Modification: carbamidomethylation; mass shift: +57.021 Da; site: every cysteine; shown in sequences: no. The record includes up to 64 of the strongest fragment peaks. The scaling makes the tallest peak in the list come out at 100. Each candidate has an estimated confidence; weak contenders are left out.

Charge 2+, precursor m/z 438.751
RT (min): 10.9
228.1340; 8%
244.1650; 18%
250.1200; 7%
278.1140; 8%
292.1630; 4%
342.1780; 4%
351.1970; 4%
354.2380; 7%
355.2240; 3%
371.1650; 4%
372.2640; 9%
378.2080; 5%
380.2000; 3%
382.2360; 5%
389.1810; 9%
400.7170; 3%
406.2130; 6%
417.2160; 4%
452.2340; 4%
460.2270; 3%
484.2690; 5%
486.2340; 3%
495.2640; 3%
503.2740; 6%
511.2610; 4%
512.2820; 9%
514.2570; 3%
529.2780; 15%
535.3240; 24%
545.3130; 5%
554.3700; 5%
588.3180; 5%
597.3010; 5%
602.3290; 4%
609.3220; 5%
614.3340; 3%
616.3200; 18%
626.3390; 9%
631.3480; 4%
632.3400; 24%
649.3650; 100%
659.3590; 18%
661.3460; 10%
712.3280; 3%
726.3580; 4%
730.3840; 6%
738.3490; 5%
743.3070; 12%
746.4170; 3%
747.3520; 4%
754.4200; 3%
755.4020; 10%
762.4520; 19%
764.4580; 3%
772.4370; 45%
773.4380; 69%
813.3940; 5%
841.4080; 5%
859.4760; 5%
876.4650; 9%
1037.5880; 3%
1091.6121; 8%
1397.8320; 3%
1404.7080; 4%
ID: NLNYKPK
Confidence: almost certain, 99%
Modifications: none | Molecular formula: C40H65N11O11 | Calculated monoisotopic mass: 875.4865 Da | Bond coverage: 6 of 6 | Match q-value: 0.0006 | Measured neutral mass: 875.487 Da | Order not fixed by the main ion series: none
Peak identities:
244.1650: y2
372.2640: y3
535.3240: y4
649.3650: y5
762.4520: y6
228.1340: b2
342.1780: b3
730.3840: b6
632.3400: y5-NH3

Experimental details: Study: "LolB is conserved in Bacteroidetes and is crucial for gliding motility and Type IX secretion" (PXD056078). The analysed material came from Flavobacterium johnsoniae. Digestion enzyme: trypsin. What were the spectra measured on? timsTOF Pro.